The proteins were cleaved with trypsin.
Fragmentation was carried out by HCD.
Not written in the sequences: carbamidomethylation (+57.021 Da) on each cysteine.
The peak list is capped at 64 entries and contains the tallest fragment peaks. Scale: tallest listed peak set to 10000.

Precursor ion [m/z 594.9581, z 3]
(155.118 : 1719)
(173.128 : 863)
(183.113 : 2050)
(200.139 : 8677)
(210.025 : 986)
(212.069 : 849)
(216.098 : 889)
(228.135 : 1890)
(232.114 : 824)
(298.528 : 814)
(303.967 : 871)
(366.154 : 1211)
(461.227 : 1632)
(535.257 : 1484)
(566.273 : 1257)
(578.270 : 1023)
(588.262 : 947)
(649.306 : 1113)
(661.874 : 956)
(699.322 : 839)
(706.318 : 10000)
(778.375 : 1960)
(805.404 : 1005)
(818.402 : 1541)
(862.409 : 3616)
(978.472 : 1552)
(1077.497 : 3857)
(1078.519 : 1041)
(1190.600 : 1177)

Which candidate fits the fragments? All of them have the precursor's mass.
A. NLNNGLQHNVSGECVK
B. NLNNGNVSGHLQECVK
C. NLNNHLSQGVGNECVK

C; NLNNHLSQGVGNECVK.

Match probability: 0.99
Assignments:
535.257,y4
649.306,y5
706.318,y6
862.409,y8
1077.497,y10
1190.600,y11
778.375,y14²⁺
228.135,b2
461.227,b8²⁺
978.472,b9
200.139,a2
216.098,internal SQ
366.154,internal NNH